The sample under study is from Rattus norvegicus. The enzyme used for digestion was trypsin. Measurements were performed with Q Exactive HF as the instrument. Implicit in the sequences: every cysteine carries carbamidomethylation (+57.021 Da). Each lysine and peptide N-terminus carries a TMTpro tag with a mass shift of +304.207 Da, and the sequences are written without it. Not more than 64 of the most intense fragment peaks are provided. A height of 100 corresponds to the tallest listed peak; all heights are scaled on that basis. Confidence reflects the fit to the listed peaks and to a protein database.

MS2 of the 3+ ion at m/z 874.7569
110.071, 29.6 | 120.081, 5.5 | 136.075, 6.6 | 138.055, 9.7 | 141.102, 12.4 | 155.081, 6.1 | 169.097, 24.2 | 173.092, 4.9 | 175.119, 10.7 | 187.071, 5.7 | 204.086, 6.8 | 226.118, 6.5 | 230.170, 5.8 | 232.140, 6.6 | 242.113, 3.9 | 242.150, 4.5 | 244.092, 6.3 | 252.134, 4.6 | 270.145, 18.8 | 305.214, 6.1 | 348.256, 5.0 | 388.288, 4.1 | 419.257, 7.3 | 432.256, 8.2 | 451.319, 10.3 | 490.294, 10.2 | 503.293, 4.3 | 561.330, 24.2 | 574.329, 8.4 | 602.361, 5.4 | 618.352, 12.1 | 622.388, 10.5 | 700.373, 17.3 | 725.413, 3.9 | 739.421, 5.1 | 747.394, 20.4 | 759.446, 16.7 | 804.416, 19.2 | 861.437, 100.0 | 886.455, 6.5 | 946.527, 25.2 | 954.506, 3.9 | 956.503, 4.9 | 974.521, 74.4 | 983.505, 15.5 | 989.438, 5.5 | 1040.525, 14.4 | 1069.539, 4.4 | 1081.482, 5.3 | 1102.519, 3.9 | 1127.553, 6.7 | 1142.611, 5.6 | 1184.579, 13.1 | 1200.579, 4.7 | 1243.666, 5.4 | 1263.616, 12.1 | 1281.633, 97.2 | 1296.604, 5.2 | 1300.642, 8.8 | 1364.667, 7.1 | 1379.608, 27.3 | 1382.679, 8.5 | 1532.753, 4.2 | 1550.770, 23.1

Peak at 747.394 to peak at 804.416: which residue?
It works out to 57.022, which fits glycine (G) (residue mass 57.021).

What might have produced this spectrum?
NAAGEGGLPATPGSGPWGS[Phospho]AASLGR (confident)

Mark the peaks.
y_1+ 175.119 | y_2+ 232.140 | y_4+ 432.256 | y_5+ 503.293 | y_6+ 574.329 | y_10+ 1081.482 | y_14+ 1379.608 | b_1+ 419.257 | b_2+ 490.294 | b_3+ 561.330 | b_4+ 618.352 | b_5+ 747.394 | b_6+ 804.416 | b_7+ 861.437 | b_8+ 974.521 | b_10+ 1142.611 | b_11+ 1243.666 | y_8-H3PO4+ 700.373 | y_9-H3PO4+ 886.455 | y_10-H3PO4+ 983.505 | y_11-H3PO4+ 1040.525 | y_12-H3PO4+ 1127.553 | y_13-H3PO4+ 1184.579 | y_14-H3PO4+ 1281.633 | y_15-H3PO4+ 1382.679 | y_17-H3PO4+ 1550.770 | b_8-H2O+ 956.503 | a_8+ 946.527 | internal PA-CO 141.102 | internal PG 155.081 | internal PA 169.097 | internal AT 173.092 | internal GE 187.071 | internal PGS 242.113 | internal GEG 244.092 | internal PAT-H2O 252.134 | internal PAT 270.145 | intact tag 305.214

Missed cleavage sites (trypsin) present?
None were missed.